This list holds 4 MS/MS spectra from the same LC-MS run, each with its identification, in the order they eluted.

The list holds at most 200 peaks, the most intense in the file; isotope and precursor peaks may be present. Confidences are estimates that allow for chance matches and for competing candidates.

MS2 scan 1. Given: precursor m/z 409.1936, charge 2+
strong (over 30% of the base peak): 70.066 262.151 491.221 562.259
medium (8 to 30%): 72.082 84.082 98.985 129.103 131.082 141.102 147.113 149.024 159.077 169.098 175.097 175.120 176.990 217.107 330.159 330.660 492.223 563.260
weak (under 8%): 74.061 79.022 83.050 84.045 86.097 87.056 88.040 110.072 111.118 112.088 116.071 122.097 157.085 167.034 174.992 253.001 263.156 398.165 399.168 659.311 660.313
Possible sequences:
1. SAPAGGDSR, probability 99%
Precursor mass error: +0.1 ppm
Protein: Flagellar glycoprotein-like protein (LMXM_10_0630, E9AN73)
Order not fixed by the main ion series: S1-A2, G5-D7
Peak labels: y(1) = 175.120 | y(2) = 262.151 | y(5) = 491.221 | y(6) = 562.259 | y(7) = 659.311 | y(7)²⁺ = 330.159 | b(2) = 159.077 | a(2) = 131.082 | internal-AP-CO = 141.102 | internal-AP = 169.098 | internal-PAGGD = 398.165 | imm(P) = 70.066 | imm(D) = 88.040 | imm(R-NH3) = 112.088 | y(2) 13C = 263.156 | y(7)²⁺ 13C = 330.660 | internal-PAGGD 13C = 399.168 | y(5) 13C = 492.223 | y(6) 13C = 563.260 | y(7) 13C = 660.313

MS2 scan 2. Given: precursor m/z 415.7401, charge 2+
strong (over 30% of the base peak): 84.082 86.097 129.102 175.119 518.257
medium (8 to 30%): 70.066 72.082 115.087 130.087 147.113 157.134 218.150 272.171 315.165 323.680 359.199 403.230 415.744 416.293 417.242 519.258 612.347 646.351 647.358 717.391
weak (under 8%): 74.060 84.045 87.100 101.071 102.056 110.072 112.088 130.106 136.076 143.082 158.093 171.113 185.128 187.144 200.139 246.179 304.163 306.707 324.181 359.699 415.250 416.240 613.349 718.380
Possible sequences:
1. LAKDVER, probability 99%
Precursor mass error: -0.1 ppm
Protein: Calcium-transporting ATPase (LMXM_07_0630, E9AL76)
Order not fixed by the main ion series: none
Peak labels: y(1) = 175.119 | y(2) = 304.163 | y(3) = 403.230 | y(4) = 518.257 | y(5) = 646.351 | y(5)²⁺ = 323.680 | y(6) = 717.391 | y(6)²⁺ = 359.199 | b(2) = 185.128 | y(1)-NH3 = 158.093 | y(5)-NH3²⁺ = 315.165 | a(2) = 157.134 | internal-AK = 200.139 | imm(V) = 72.082 | imm(E-H2O) = 84.045 | imm(K-NH3) = 84.082 | imm(L/I) = 86.097 | imm(E) = 102.056 | imm(R-NH3) = 112.088 | imm(L/I) 13C = 87.100 | y(5)²⁺ 13C = 324.181 | y(6)²⁺ 13C = 359.699 | y(4) 13C = 519.258 | y(5) 13C = 647.358

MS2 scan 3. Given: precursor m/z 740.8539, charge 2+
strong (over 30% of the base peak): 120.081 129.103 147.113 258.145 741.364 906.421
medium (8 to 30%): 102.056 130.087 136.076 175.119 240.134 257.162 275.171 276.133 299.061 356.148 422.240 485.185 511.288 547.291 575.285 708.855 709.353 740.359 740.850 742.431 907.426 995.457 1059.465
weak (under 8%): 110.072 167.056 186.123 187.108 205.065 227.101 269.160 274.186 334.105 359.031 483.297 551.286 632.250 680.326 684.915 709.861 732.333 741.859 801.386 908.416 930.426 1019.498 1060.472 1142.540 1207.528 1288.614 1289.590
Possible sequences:
1. KGM[Oxidation]ELPEEEFQK, probability 99%
Precursor mass error: +1.1 ppm
Protein: Thimet oligopeptidase (LMXM_26_1570, E9AYD6)
Order not fixed by the main ion series: K1-G2, M3-E4, P6-E7
Peak labels: y(1) = 147.113 | y(2) = 275.171 | y(3) = 422.240 | y(4) = 551.286 | y(5) = 680.326 | y(7) = 906.421 | y(8) = 1019.498 | b(2) = 186.123 | b(5) = 575.285 | b(7) = 801.386 | b(8) = 930.426 | b(9) = 1059.465 | y(1)-H2O = 129.103 | y(1)-NH3 = 130.087 | y(2)-H2O = 257.162 | y(2)-NH3 = 258.145 | b(3)-CH4SO = 269.160 | b(5)-CH4SO = 511.288 | b(10)-CH4SO = 1142.540 | a(5) = 547.291 | precursor-CH4SO²⁺ = 708.855 | precursor-NH3²⁺ = 732.333 | precursor²⁺ = 740.850 | internal-GM[Oxidation] = 205.065 | internal-PE = 227.101 | internal-FQ = 276.133 | internal-GM[Oxidation]E = 334.105 | internal-PEE = 356.148 | internal-PEEE = 485.185 | imm(E) = 102.056 | imm(F) = 120.081 | precursor-CH4SO²⁺ 13C = 709.353 | precursor-CH4SO²⁺ 13C2 = 709.861 | y(7) 13C = 907.426 | b(9) 13C = 1060.472

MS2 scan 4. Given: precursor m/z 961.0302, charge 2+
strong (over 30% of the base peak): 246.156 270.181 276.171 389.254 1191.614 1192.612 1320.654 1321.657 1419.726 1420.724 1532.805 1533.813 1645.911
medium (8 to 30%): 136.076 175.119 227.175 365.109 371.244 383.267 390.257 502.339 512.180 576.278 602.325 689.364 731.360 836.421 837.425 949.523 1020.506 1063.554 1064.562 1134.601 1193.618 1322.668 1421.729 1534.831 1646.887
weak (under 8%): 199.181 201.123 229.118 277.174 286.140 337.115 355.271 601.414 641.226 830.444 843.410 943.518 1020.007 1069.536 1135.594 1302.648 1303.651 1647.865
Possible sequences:
1. FKIIVEGANLFISQDAR, probability 99%
Precursor mass error: -0.5 ppm
Protein: NAD-specific glutamate dehydrogenase (LMXM_15_1010, E9AQA0)
Order not fixed by the main ion series: F1-K2, S13-D15
Peak labels: y(1) = 175.119 | y(2) = 246.156 | y(5) = 576.278 | y(6) = 689.364 | y(7) = 836.421 | y(8) = 949.523 | y(9) = 1063.554 | y(10) = 1134.601 | y(11) = 1191.614 | y(12) = 1320.654 | y(13) = 1419.726 | y(14) = 1532.805 | y(15) = 1645.911 | b(2) = 276.171 | b(3) = 389.254 | b(4) = 502.339 | b(5) = 601.414 | y(12)-H2O = 1302.648 | y(12)-NH3 = 1303.651 | b(3)-H2O = 371.244 | internal-II-CO = 199.181 | internal-IS = 201.123 | internal-II = 227.175 | internal-VE = 229.118 | internal-VEG = 286.140 | internal-KII = 355.271 | b(2) 13C = 277.174 | b(3) 13C = 390.257 | y(7) 13C = 837.425 | y(9) 13C = 1064.562 | y(11) 13C = 1192.612 | y(11) 13C2 = 1193.618 | y(12) 13C = 1321.657 | y(12) 13C2 = 1322.668 | y(13) 13C = 1420.724 | y(13) 13C2 = 1421.729 | y(14) 13C = 1533.813

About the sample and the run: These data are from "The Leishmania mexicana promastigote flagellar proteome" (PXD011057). The sample analysed here came from Leishmania mexicana MHOM/GT/2001/U1103. The study defines the protein composition of the Leishmania mexicana promastigote flagellum. Promastigotes were deflagellated by calcium shock and mechanical shearing; isolated flagella and deflagellated cell bodies were each split into detergent-soluble and detergent-insoluble fractions, and the four fractions were compared by label-free spectral index quantitation (SINQ) to find proteins enriched in each. Sample conditions: run type: fraction series; time: promastigote stage; material: deflagellated cell bodies; extract: detergent-soluble (1% octylglucoside supernatant); fraction: gel slice 3. Protein digestion was performed with trypsin. Mass spectrometer: Q Exactive.